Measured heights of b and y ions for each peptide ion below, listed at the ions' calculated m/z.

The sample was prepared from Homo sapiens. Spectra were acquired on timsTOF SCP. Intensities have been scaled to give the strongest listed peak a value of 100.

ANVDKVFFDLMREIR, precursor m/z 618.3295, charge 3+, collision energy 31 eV
mass_to_charge 209.126 | i 20 | id y3++
mass_to_charge 285.156 | i 31 | id b3+
mass_to_charge 288.203 | i 28 | id y2+
mass_to_charge 400.183 | i 34 | id b4+
mass_to_charge 409.239 | i 86 | id y6++
mass_to_charge 417.246 | i 22 | id y3+
mass_to_charge 528.278 | i 21 | id b5+
mass_to_charge 540.287 | i 40 | id y8++
mass_to_charge 613.821 | i 100 | id y9++
mass_to_charge 627.346 | i 35 | id b6+
mass_to_charge 663.355 | i 66 | id y10++
mass_to_charge 704.387 | i 12 | id y5+
mass_to_charge 727.403 | i 27 | id y11++
mass_to_charge 774.414 | i 42 | id b7+
mass_to_charge 784.916 | i 26 | id y12++
mass_to_charge 834.451 | i 78 | id y13++
mass_to_charge 839.935 | i 33 | id b14++
mass_to_charge 921.483 | i 10 | id b8+
mass_to_charge 932.498 | i 21 | id y7+
mass_to_charge 1036.510 | i 21 | id b9+

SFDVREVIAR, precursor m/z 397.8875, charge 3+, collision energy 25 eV
mass_to_charge 359.240 | i 46 | id y3+
mass_to_charge 421.764 | i 100 | id y7++
mass_to_charge 458.309 | i 54 | id y4+
mass_to_charge 479.277 | i 59 | id y8++
mass_to_charge 552.812 | i 42 | id y9++
mass_to_charge 587.351 | i 49 | id y5+

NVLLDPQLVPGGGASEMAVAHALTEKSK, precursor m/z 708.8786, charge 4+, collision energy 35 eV
mass_to_charge 214.119 | i 24 | id b2+
mass_to_charge 234.145 | i 30 | id y2+
mass_to_charge 327.203 | i 32 | id b3+
mass_to_charge 353.211 | i 29 | id y6++
mass_to_charge 362.240 | i 88 | id y3+
mass_to_charge 440.287 | i 40 | id b4+
mass_to_charge 457.259 | i 44 | id y8++
mass_to_charge 491.282 | i 17 | id y4+
mass_to_charge 492.777 | i 77 | id y9++
mass_to_charge 555.314 | i 100 | id b5+
mass_to_charge 577.830 | i 42 | id y11++
mass_to_charge 592.330 | i 33 | id y5+
mass_to_charge 643.350 | i 67 | id y12++
mass_to_charge 652.366 | i 52 | id b6+
mass_to_charge 705.414 | i 99 | id y6+
mass_to_charge 751.388 | i 30 | id y14++
mass_to_charge 776.451 | i 52 | id y7+
mass_to_charge 780.425 | i 45 | id b7+
mass_to_charge 815.417 | i 7 | id y16++
mass_to_charge 843.928 | i 14 | id y17++
mass_to_charge 872.438 | i 37 | id y18++
mass_to_charge 893.509 | i 48 | id b8+
mass_to_charge 913.510 | i 25 | id y8+
mass_to_charge 920.965 | i 94 | id y19++
mass_to_charge 970.499 | i 40 | id y20++
mass_to_charge 984.547 | i 15 | id y9+
mass_to_charge 992.578 | i 47 | id b9+
mass_to_charge 1029.028 | i 42 | id b21++
mass_to_charge 1083.616 | i 50 | id y10+
mass_to_charge 1414.736 | i 22 | id y13+

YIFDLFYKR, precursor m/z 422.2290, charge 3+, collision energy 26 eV
mass_to_charge 363.719 | i 96 | id y5++
mass_to_charge 421.232 | i 100 | id y6++
mass_to_charge 424.223 | i 48 | id b3+
mass_to_charge 466.277 | i 13 | id y3+
mass_to_charge 494.766 | i 54 | id y7++
mass_to_charge 613.346 | i 89 | id y4+
mass_to_charge 726.430 | i 49 | id y5+
mass_to_charge 841.457 | i 83 | id y6+
mass_to_charge 988.525 | i 40 | id y7+

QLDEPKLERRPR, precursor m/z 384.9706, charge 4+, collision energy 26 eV
mass_to_charge 272.172 | i 17 | id y2+
mass_to_charge 356.187 | i 32 | id b6++
mass_to_charge 357.212 | i 53 | id y5++
mass_to_charge 413.754 | i 100 | id y6++
mass_to_charge 428.273 | i 26 | id y3+
mass_to_charge 477.801 | i 53 | id y7++
mass_to_charge 526.328 | i 57 | id y8++
mass_to_charge 648.363 | i 43 | id y10++

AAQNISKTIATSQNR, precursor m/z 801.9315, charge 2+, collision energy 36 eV
mass_to_charge 498.267 | i 100 | id b5+
mass_to_charge 504.252 | i 56 | id y4+
mass_to_charge 605.300 | i 55 | id y5+
mass_to_charge 676.337 | i 72 | id y6+
mass_to_charge 789.421 | i 98 | id y7+
mass_to_charge 890.469 | i 12 | id y8+
mass_to_charge 1018.564 | i 47 | id y9+

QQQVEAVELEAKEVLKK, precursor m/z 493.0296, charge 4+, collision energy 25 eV
mass_to_charge 257.124 | i 100 | id b2+
mass_to_charge 385.183 | i 64 | id b3+
mass_to_charge 388.292 | i 53 | id y3+
mass_to_charge 529.334 | i 86 | id y9++
mass_to_charge 593.856 | i 29 | id y10++
mass_to_charge 643.390 | i 14 | id y11++
mass_to_charge 678.909 | i 58 | id y12++
mass_to_charge 684.331 | i 72 | id b6+
mass_to_charge 815.535 | i 45 | id y7+

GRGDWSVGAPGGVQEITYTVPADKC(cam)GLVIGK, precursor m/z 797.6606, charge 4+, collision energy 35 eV
mass_to_charge 204.134 | i 80 | id y2+
mass_to_charge 271.151 | i 74 | id b3+
mass_to_charge 317.218 | i 62 | id y3+
mass_to_charge 379.683 | i 100 | id b7++
mass_to_charge 386.178 | i 51 | id b4+
mass_to_charge 408.193 | i 69 | id b8++
mass_to_charge 416.287 | i 29 | id y4+
mass_to_charge 437.763 | i 30 | id y8++
mass_to_charge 443.712 | i 87 | id b9++
mass_to_charge 495.276 | i 22 | id y9++
mass_to_charge 549.260 | i 50 | id b12++
mass_to_charge 572.258 | i 85 | id b5+
mass_to_charge 579.321 | i 73 | id y11++
mass_to_charge 586.392 | i 11 | id y6+
mass_to_charge 598.794 | i 74 | id b13++
mass_to_charge 659.290 | i 50 | id b6+
mass_to_charge 679.379 | i 75 | id y13++
mass_to_charge 727.345 | i 9 | id b15++
mass_to_charge 746.423 | i 65 | id y7+
mass_to_charge 758.358 | i 24 | id b7+
mass_to_charge 760.911 | i 63 | id y14++
mass_to_charge 811.435 | i 62 | id y15++
mass_to_charge 815.379 | i 64 | id b8+
mass_to_charge 834.410 | i 70 | id b17++
mass_to_charge 867.977 | i 52 | id y16++
mass_to_charge 874.518 | i 40 | id y8+
mass_to_charge 886.417 | i 79 | id b9+
mass_to_charge 915.942 | i 53 | id b18++
mass_to_charge 932.498 | i 42 | id y17++
mass_to_charge 996.527 | i 54 | id y18++
mass_to_charge 1157.635 | i 58 | id y11+
mass_to_charge 1196.581 | i 60 | id b13+
mass_to_charge 1215.639 | i 10 | id y24++

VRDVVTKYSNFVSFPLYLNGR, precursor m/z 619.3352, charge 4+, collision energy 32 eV
mass_to_charge 346.183 | i 33 | id y3+
mass_to_charge 399.745 | i 45 | id b7++
mass_to_charge 416.737 | i 31 | id y7++
mass_to_charge 459.267 | i 56 | id y4+
mass_to_charge 470.272 | i 21 | id b4+
mass_to_charge 490.272 | i 36 | id y8++
mass_to_charge 569.341 | i 31 | id b5+
mass_to_charge 581.814 | i 44 | id b10++
mass_to_charge 622.331 | i 100 | id y5+
mass_to_charge 655.349 | i 29 | id b11++
mass_to_charge 670.388 | i 13 | id b6+
mass_to_charge 704.883 | i 43 | id b12++
mass_to_charge 735.415 | i 34 | id y6+
mass_to_charge 748.399 | i 10 | id b13++
mass_to_charge 798.483 | i 10 | id b7+
mass_to_charge 821.933 | i 50 | id b14++
mass_to_charge 832.468 | i 18 | id y7+

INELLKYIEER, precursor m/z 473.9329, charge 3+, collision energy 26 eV
mass_to_charge 228.134 | i 78 | id b2+
mass_to_charge 357.177 | i 33 | id b3+
mass_to_charge 419.227 | i 100 | id y6++
mass_to_charge 433.204 | i 32 | id y3+
mass_to_charge 475.769 | i 53 | id y7++
mass_to_charge 532.311 | i 93 | id y8++
mass_to_charge 546.288 | i 84 | id y4+
mass_to_charge 583.345 | i 56 | id b5+
mass_to_charge 653.854 | i 80 | id y10++
mass_to_charge 709.352 | i 43 | id y5+
mass_to_charge 950.531 | i 29 | id y7+

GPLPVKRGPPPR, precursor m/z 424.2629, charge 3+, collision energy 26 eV
mass_to_charge 272.172 | i 23 | id y2+
mass_to_charge 340.204 | i 52 | id y6++
mass_to_charge 369.224 | i 27 | id y3+
mass_to_charge 403.256 | i 22 | id b8++
mass_to_charge 404.251 | i 95 | id y7++
mass_to_charge 453.785 | i 62 | id y8++
mass_to_charge 466.277 | i 15 | id y4+
mass_to_charge 502.312 | i 100 | id y9++
mass_to_charge 523.299 | i 36 | id y5+
mass_to_charge 558.854 | i 83 | id y10++
mass_to_charge 607.380 | i 58 | id y11++
mass_to_charge 748.483 | i 26 | id b7+
mass_to_charge 807.495 | i 48 | id y7+

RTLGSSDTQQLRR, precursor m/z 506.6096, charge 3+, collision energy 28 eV
mass_to_charge 258.156 | i 52 | id b2+
mass_to_charge 371.240 | i 60 | id b3+
mass_to_charge 401.238 | i 100 | id y6++
mass_to_charge 428.262 | i 61 | id b4+
mass_to_charge 515.294 | i 55 | id b5+
mass_to_charge 572.363 | i 11 | id y4+
mass_to_charge 574.294 | i 25 | id y10++
mass_to_charge 602.326 | i 24 | id b6+
mass_to_charge 630.836 | i 58 | id y11++
mass_to_charge 672.355 | i 54 | id b12++
mass_to_charge 681.360 | i 63 | id y12++
mass_to_charge 717.353 | i 56 | id b7+
mass_to_charge 801.469 | i 10 | id y6+
mass_to_charge 1074.517 | i 10 | id b10+